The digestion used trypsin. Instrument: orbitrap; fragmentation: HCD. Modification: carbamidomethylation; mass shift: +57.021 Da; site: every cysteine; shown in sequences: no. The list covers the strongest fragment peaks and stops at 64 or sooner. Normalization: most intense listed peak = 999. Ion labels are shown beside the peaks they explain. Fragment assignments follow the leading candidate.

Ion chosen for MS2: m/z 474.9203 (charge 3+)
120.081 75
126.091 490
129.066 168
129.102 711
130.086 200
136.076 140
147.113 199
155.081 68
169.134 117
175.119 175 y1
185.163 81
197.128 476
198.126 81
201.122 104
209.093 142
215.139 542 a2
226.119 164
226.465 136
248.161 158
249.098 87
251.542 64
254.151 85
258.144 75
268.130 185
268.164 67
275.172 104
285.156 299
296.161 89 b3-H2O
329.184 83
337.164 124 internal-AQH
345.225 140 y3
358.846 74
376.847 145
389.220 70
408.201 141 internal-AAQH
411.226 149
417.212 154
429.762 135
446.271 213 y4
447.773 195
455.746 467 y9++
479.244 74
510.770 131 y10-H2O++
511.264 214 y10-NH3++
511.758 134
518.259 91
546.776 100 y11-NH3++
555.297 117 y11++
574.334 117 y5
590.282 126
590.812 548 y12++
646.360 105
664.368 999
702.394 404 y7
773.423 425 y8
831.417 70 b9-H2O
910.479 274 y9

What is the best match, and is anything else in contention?
EIAAQHAGAQTGIR
Estimated probability: 0.99

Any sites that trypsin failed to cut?
No missed sites.

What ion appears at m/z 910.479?
For m/z 910.479, the assignment is y9: the last 9 residues (HAGAQTGIR), charge 1+.

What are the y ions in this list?
y1, y3, y4, y5, y7, y8, y9, y11 and y12.